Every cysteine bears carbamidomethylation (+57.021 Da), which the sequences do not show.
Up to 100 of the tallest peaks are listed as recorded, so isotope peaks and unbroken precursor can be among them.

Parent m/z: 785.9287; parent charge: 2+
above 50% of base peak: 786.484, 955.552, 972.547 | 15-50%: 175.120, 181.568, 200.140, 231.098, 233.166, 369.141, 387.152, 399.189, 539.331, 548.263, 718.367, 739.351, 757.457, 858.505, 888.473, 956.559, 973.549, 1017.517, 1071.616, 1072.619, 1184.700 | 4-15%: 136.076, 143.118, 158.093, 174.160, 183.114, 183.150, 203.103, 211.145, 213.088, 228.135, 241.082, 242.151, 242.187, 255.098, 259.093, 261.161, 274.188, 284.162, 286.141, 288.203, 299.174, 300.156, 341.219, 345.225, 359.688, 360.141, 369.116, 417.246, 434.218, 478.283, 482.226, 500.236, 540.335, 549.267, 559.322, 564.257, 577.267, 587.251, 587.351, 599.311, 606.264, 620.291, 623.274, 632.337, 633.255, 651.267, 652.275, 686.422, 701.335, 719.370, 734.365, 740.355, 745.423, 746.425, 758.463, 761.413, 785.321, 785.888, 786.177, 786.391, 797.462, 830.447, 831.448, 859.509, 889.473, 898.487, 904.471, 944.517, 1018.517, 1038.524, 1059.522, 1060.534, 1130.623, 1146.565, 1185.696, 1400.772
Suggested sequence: EEQLVNTAVK[+42.0106]ELR
Estimated probability: 0.99
PTMs: acetylation on K10
Formula: C67H115N19O24
Calculated monoisotopic mass: 1569.8362 Da
Protein: Malate dehydrogenase, peroxisomal (MDH3, P32419)
Location: 315-327
Measured neutral mass: 1569.843 Da
Order not fixed by the main ion series: none
Assignments: 175.120 -> y1 +R | 288.203 -> y2 +L | 417.246 -> y3 +E | 587.351 -> y4 +K[+42.0106] | 686.422 -> y5 +V | 757.457 -> y6 +A | 858.505 -> y7 +T | 972.547 -> y8 +N | 1071.616 -> y9 +V | 1184.700 -> y10 +L | 259.093 -> b2 +EE | 387.152 -> b3 +Q | 500.236 -> b4 +L | 599.311 -> b5 +V | 158.093 -> y1-NH3 | 241.082 -> b2-H2O | 369.141 -> b3-H2O | 482.226 -> b4-H2O | 231.098 -> a2 | 341.219 -> internal QLV | 143.118 -> Imm-K(ac) | 758.463 -> y6 isotope | 859.509 -> y7 isotope | 973.549 -> y8 isotope | 1072.619 -> y9 isotope | 1185.696 -> y10 isotope

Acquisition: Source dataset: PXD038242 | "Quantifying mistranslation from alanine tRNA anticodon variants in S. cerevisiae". Sampled organism(s): Saccharomyces cerevisiae. Conditions of this sample: material: cells; medium: medium lacking leucine and uracil. The peptides result from digestion with trypsin. Instrument and fragmentation method: Orbitrap Eclipse, HCD.